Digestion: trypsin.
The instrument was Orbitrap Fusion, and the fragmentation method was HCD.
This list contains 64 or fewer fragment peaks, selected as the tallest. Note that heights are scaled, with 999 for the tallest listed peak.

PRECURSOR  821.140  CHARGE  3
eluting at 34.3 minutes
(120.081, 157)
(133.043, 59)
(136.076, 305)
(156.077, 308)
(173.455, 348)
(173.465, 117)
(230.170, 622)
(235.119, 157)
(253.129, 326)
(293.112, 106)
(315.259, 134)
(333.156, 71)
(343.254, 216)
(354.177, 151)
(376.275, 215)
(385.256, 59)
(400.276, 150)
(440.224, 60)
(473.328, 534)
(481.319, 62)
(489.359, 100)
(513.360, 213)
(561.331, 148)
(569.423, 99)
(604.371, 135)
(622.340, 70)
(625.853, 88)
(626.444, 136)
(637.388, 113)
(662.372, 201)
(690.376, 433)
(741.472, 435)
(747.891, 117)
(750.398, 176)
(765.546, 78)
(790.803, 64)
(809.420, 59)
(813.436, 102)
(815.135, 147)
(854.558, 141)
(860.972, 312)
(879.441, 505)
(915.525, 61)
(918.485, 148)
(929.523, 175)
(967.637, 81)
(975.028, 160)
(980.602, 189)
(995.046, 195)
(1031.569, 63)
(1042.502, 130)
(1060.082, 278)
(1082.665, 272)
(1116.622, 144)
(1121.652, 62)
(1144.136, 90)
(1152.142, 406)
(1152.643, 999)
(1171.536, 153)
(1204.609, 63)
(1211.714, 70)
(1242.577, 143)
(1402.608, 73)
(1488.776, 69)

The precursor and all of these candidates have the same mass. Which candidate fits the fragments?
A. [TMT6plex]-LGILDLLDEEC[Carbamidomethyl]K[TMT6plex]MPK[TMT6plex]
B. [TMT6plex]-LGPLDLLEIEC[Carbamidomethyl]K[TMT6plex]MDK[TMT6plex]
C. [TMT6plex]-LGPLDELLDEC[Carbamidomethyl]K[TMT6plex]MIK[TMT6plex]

(A)

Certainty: 99%
Peaks accounted for:
ion	m/z
y1	376.28
y2	473.33
y3	604.37
y4++	481.32
y5	1121.65
y5++	561.33
y6++	625.85
y7++	690.38
y8++	747.89
y10++	860.97
y11++	918.49
y12++	975.03
y13++	1031.57
y14++	1060.08
b1	343.25
b2	400.28
b3	513.36
b4	626.44
b5	741.47
b6	854.56
b7	967.64
b8	1082.67
b9	1211.71
b12++	929.52
b13++	995.05
a1	315.26
parent-H2O+++	815.14
imm(C(cam))	133.04
whole tag	230.17